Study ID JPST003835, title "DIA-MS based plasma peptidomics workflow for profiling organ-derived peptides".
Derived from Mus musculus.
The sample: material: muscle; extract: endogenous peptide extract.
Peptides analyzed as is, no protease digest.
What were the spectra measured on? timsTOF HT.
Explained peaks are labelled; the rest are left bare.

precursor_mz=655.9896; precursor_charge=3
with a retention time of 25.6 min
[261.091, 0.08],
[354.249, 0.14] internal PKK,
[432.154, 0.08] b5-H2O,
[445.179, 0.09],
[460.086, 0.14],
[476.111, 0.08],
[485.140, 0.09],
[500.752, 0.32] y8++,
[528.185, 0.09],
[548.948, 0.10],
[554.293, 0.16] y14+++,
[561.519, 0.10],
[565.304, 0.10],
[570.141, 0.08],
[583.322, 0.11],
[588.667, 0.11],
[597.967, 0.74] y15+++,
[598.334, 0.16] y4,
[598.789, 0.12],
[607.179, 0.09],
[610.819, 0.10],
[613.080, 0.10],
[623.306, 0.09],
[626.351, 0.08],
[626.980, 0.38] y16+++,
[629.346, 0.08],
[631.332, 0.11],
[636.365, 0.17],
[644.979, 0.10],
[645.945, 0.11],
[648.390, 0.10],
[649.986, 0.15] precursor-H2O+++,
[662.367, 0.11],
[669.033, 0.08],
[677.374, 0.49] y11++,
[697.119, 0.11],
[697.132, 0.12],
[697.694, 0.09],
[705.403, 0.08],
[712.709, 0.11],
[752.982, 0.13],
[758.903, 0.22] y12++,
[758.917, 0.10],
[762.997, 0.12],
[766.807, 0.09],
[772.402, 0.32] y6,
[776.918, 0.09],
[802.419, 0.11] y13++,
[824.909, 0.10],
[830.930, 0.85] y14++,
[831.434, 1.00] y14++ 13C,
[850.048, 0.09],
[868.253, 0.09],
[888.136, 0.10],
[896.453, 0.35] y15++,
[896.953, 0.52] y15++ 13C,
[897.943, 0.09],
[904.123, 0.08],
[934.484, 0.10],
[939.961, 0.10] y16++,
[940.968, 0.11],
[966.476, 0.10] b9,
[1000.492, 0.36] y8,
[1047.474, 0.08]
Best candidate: SSMGSYPKKPMSSYLRF [almost certain, 99%]
Modified residues: none
Molecular formula: C88H136N22O25S2
Matched intensity: 59%